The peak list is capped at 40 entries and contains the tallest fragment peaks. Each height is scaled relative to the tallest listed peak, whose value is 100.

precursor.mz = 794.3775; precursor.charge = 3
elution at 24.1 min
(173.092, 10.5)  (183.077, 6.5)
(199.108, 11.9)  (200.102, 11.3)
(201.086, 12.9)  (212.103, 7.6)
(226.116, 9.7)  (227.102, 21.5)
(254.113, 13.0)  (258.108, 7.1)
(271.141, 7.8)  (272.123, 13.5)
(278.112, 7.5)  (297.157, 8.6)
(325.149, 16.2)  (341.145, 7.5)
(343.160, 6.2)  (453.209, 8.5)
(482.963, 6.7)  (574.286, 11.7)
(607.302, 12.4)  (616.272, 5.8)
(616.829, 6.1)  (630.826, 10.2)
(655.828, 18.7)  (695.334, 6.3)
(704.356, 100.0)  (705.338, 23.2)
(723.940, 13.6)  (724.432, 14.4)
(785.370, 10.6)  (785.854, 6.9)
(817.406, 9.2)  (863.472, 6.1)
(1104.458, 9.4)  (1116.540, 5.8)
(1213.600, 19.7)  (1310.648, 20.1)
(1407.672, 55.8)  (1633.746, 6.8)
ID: EAAAQYNPEPPPPRTHYSNIE 90%
Elemental formula: C105H153N29O35
Explained intensity: 62%
Neutral mass: 2380.111 Da
Marked peaks:
* 173.092 = a2
* 183.077 = b2-H2O
* 199.108 = int(PE-CO)
* 200.102 = int(AQ)
* 201.086 = b2
* 212.103 = int(NP)
* 227.102 = int(PE)
* 254.113 = b3-H2O
* 271.141 = int(AAQ)
* 272.123 = b3
* 278.112 = int(YN)
* 325.149 = b4-H2O
* 341.145 = int(NPE)
* 343.160 = b4
* 453.209 = b5-H2O
* 607.302 = y10 2+
* 616.272 = b6-H2O
* 655.828 = y11 2+
* 704.356 = y12 2+
* 817.406 = y14 2+
* 1116.540 = y9
* 1213.600 = y10
* 1310.648 = y11

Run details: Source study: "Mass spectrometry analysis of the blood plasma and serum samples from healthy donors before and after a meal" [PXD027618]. Species of origin: Homo sapiens. Recorded for this sample: material: blood serum; clinical group: healthy; extract: endogenous peptides (below 10 kDa ultrafiltrate, C18 desalted). Sample preparation did not include digestion with a protease. Which instrument? Q Exactive HF.